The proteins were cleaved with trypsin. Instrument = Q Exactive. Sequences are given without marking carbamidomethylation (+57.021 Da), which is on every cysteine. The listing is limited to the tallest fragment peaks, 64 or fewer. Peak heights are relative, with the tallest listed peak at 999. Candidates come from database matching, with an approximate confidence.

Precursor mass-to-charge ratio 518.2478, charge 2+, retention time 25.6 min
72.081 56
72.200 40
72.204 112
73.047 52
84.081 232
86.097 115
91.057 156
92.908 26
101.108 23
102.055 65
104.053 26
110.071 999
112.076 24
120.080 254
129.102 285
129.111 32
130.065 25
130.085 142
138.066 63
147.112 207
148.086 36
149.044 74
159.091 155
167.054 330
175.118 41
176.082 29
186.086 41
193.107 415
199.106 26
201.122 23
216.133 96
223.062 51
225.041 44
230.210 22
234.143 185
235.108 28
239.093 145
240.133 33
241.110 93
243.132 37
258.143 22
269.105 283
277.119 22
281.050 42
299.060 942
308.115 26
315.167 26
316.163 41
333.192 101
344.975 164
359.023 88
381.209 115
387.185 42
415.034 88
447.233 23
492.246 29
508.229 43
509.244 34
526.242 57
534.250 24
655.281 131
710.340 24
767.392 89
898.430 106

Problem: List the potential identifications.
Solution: HMGSLEFSK (near certain, 99%)

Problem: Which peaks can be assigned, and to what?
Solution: 147.112 y1; 234.143 y2; 381.209 y3; 767.392 y7; 898.430 y8; 269.105 b2; 526.242 b5; 655.281 b6; 129.102 y1-H2O; 130.085 y1-NH3; 216.133 y2-H2O; 492.246 y4-H2O; 308.115 b3-H2O; 508.229 b5-H2O; 241.110 a2; 509.244 precursor-H2O 2+; 201.122 int(SL); 235.108 int(FS); 240.133 int(GSL-H2O); 243.132 int(LE); 258.143 int(GSL); 387.185 int(GSLE); 84.081 immonium K-NH3; 86.097 immonium L/I; 101.108 immonium K; 102.055 immonium E; 104.053 immonium M; 110.071 immonium H; 120.080 immonium F

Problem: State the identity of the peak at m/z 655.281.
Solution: m/z 655.281, ion b6, the first 6 residues (HMGSLE), charge 1+.

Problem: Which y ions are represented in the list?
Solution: y1, y2, y3, y7 and y8.